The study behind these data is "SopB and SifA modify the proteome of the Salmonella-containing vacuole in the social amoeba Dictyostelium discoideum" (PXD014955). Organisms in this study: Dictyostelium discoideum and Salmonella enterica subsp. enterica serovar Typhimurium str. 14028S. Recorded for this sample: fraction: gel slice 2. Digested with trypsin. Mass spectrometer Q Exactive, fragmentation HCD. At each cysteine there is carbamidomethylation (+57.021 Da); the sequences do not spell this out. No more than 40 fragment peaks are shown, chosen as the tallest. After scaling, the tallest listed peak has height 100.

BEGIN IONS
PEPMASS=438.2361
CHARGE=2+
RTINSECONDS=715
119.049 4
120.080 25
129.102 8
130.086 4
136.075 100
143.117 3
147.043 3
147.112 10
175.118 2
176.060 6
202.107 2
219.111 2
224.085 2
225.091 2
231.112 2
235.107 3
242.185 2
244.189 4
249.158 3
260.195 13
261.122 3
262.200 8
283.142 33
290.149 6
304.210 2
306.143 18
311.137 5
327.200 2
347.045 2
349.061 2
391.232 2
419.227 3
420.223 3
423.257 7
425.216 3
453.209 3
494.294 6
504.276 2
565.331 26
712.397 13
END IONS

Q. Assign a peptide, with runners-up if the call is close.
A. YFAAYLK - high

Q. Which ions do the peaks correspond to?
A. [(120.080, "imm F"), (129.102, "y1-H2O"), (130.086, "y1-NH3"), (136.075, "imm Y"), (147.112, "y1"), (219.111, "internal-FA"), (235.107, "internal-AY"), (242.185, "y2-H2O"), (260.195, "y2"), (283.142, "a2"), (290.149, "internal-FAA"), (306.143, "internal-AAY"), (311.137, "b2"), (419.227, "internal-AAYL"), (423.257, "y3"), (425.216, "a4"), (453.209, "b4"), (494.294, "y4"), (565.331, "y5"), (712.397, "y6")]

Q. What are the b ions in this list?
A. b2 and b4.

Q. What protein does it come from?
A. Myosin-I heavy chain (myoI, Q9U1M8, Dictyostelium discoideum), residues 1262 to 1268.

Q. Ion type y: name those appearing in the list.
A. y1, y2, y3, y4, y5 and y6.

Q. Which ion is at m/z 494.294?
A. It is y4 at m/z 494.294: the last 4 residues (AYLK), charge 1+.